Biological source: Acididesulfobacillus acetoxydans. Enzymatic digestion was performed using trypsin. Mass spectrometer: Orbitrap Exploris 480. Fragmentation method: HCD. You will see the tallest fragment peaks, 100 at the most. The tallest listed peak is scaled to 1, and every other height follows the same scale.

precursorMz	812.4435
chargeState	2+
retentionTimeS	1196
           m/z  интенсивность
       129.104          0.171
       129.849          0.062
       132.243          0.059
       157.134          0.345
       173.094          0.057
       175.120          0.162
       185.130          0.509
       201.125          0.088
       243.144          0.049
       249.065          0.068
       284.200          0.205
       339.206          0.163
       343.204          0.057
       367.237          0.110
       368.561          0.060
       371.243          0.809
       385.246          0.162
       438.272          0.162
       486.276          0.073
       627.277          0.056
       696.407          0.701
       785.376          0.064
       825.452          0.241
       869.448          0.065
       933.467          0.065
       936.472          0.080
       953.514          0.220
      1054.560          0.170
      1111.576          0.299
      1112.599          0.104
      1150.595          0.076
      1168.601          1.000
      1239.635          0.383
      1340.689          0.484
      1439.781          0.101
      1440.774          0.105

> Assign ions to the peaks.
175.12 -> y1 +R, 371.24 -> y3 +PV, 486.28 -> y4 +D, 696.41 -> y6 +PI, 825.45 -> y7 +E, 953.51 -> y8 +Q, 1054.56 -> y9 +T, 1111.58 -> y10 +G, 1168.60 -> y11 +G, 1239.64 -> y12 +A, 1340.69 -> y13 +T, 185.13 -> b2 +AI, 284.20 -> b3 +V, 385.25 -> b4 +T, 1150.60 -> y11-H2O, 367.24 -> b4-H2O, 438.27 -> b5-H2O, 157.13 -> a2, 173.09 -> TA internal, 201.13 -> VT internal

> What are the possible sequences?
AIVTAGGTQEPIDPVR (0.99)

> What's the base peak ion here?
At m/z 1168.601: y11, corresponding to the last 11 residues (GGTQEPIDPVR), charge 1+.

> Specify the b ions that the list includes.
b2, b3 and b4.